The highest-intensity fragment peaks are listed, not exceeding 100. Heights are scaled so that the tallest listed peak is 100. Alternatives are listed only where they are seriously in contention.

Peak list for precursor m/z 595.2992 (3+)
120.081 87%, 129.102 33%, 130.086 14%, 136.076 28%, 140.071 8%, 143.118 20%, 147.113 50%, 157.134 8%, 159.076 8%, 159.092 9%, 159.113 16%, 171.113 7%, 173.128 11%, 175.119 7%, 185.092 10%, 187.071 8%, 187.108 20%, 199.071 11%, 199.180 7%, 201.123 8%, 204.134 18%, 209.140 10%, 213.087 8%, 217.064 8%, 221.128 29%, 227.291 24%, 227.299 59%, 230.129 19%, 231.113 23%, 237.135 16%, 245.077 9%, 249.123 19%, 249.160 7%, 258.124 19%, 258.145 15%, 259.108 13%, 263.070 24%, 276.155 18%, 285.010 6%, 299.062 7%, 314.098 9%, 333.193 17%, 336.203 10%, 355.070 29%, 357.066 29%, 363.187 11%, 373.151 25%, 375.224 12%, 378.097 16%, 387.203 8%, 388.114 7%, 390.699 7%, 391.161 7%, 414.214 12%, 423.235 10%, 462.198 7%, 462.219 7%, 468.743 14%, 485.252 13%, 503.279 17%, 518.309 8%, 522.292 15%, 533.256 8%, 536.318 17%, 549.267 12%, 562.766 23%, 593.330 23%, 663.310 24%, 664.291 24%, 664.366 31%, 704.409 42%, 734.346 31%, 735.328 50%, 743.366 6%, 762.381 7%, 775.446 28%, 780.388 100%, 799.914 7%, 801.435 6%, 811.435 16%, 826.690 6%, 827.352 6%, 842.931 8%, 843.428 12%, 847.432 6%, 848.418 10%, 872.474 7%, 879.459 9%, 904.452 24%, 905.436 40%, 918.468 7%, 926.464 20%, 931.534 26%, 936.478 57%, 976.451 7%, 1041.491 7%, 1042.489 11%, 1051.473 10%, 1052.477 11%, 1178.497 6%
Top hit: HVVSLEDVGLADSQ(deam)WK
Confidence: very strong, 98%
Molecular formula: C79H122N20O27
Calculated monoisotopic mass: 1782.8788 Da
Precursor error: -1.7 ppm
Intensity explained: 30%
Source protein: Thrombospondin-2 (THBS2, P35442)
Measured neutral mass: 1782.876 Da
Residues whose order the peaks leave open: H1-V2, E6-D7, S13-Q14
Annotation: b_7 (780.388); b_9 (936.478); y_6 (735.328); y_1 (147.113); y_8 (905.436); y_1-H2O (129.102); y_5 (664.291); y_2 (333.193); b_5 (536.318); b_2 (237.135); y_1-NH3 (130.086); b_9++ (468.743); y_4 (549.267); b_4 (423.235); b_3 (336.203); y_7 (848.418); a_2 (209.140); b_8 (879.459); immonium W (159.092); b_5-H2O (518.309); b_9-H2O (918.468); b_7++ (390.699); b_7-H2O (762.381)

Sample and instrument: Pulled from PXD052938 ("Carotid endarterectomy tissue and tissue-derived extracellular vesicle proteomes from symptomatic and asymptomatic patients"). The sample was prepared from Homo sapiens. Enzymatic digestion was performed using trypsin. MS instrument: Orbitrap Exploris 480 | fragmentation: HCD.